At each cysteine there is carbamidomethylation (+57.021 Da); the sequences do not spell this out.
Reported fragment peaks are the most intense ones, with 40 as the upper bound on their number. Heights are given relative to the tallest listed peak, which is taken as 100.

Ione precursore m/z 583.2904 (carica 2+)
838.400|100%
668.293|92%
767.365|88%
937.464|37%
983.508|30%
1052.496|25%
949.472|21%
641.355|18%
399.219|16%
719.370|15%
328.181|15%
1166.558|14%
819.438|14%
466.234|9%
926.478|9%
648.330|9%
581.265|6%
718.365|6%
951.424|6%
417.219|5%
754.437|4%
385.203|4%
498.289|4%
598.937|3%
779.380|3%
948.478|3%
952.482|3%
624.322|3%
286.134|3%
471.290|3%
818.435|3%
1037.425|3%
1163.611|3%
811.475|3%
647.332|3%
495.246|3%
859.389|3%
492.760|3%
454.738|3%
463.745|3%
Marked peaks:
  838.400 y7
  668.293 y5
  767.365 y6
  937.464 y8
  1052.496 y9
  399.219 b4
  328.181 b3
  466.234 y3
  581.265 y4
  385.203 internal DVAV
  498.289 b5
Interpretation: LDVAVSDYQR 99%
Modifications: none | Elemental formula: C50H80N14O18 | Calculated monoisotopic mass: 1164.5775 Da | Precursor error: -9.6 ppm | Matched intensity: 66% | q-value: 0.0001 | Source protein: Eukaryotic translation initiation factor 3 subunit C (NIP1, A0A9W4XYQ9) | Position in protein: 276-285 | Species: Periconia digitata | Cleavage: one end was not made by the enzyme

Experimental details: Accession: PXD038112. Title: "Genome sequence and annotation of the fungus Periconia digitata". This one is from Periconia digitata. Sample conditions: strain: Y3 (CNCM I-4278); material: mycelium. Proteolytic enzyme: trypsin. Which instrument? timsTOF Pro.